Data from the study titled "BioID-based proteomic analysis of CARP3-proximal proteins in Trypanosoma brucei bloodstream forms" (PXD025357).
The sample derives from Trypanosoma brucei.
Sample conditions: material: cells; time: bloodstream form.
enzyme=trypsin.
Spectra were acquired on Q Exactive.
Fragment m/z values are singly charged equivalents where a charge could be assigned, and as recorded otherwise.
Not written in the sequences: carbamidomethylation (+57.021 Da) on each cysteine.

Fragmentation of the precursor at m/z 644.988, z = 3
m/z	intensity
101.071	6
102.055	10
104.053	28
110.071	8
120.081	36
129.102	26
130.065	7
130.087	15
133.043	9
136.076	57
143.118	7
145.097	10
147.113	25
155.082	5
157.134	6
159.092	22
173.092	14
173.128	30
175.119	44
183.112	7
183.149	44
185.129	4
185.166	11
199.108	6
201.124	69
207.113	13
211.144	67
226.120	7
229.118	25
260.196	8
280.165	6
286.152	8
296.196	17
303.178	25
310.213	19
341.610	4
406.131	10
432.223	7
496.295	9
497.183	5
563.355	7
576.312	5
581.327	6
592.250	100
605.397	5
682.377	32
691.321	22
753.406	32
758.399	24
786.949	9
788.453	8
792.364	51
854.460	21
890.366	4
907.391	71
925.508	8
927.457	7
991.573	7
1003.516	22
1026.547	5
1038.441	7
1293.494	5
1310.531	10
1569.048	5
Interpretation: LSIPIVASNMDTVCEQR - very high
Formula: C80H137N23O28S2
Theoretical neutral mass: 1931.9445 Da
Cleavages seen: 10 of 16
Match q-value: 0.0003
Organism: Trypanosoma brucei
Measured neutral mass: 1931.942 Da
Order not fixed by the main ion series: L1-S2, I3-V6, A7-N9
Assigned peaks: y1 = 175.119; y2 = 303.178; y3 = 432.223; y4 = 592.250; y5 = 691.321; y6 = 792.364; y7 = 907.391; y8 = 1038.441; y11 = 1310.531; b2 = 201.124; b10 = 1026.547; y2-17 = 286.152; y7-17 = 890.366; b2-18 = 183.112; b3-18 = 296.196; b6-18 = 605.397; a2 = 173.128; IP-28 internal = 183.149; IP internal = 211.144; PIV internal = 310.213; Imm-Q = 101.071; Imm-E = 102.055; Imm-M = 104.053; Imm-C(cam) = 133.043